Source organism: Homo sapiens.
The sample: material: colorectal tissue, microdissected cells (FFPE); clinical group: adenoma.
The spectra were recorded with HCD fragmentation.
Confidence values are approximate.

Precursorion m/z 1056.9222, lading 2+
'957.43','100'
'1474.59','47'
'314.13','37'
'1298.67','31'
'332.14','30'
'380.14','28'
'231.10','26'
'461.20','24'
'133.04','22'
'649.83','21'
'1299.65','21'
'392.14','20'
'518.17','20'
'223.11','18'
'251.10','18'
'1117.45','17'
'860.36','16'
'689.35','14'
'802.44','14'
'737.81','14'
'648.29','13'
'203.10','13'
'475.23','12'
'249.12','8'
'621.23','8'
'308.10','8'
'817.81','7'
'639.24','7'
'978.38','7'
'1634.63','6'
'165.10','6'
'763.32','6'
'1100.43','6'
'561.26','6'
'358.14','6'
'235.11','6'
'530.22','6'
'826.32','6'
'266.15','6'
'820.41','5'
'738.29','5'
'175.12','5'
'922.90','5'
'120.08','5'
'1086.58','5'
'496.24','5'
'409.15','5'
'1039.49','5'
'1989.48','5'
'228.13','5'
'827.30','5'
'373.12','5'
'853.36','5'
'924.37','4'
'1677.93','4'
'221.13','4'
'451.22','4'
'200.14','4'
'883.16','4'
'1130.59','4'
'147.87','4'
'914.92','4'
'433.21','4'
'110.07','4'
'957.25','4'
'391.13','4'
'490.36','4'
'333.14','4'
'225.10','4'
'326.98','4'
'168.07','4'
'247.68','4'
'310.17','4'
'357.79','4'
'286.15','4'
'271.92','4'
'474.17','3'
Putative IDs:
#1 TETFC[Carbamidomethyl]PMEC[Carbamidomethyl]PPN[Deamidated]SHYEL, 0.99
Monoisotopic mass: 2111.8275 Da
Mass error: +1.1 ppm
Explained intensity: 56%
Bonds covered: 10 of 16
Protein's organism: Homo sapiens
Observed mass: 2111.830 Da
Residues whose order the peaks leave open: T1-E2, P6-E8, H14-L17
Interpreted peaks: y4 (561.26), y5 (648.29), y6 (763.32), y7 (860.36), y8 (957.43), y9 (1117.45), y12 (1474.59), y12^2 (737.81), y13 (1634.63), y13^2 (817.81), b2 (231.10), b3 (332.14), b5 (639.24), y9-NH3 (1100.43), b3-H2O (314.13), b4-H2O (461.20), b5-H2O (621.23), b8-H2O (978.38), a2 (203.10), internal TF-CO (221.13), internal TF (249.12), internal FC[Carbamidomethyl] (308.10), internal PME (358.14), internal TFC[Carbamidomethyl] (409.15), internal C[Carbamidomethyl]PME (518.17), immonium H (110.07), immonium F (120.08), immonium C(cam) (133.04)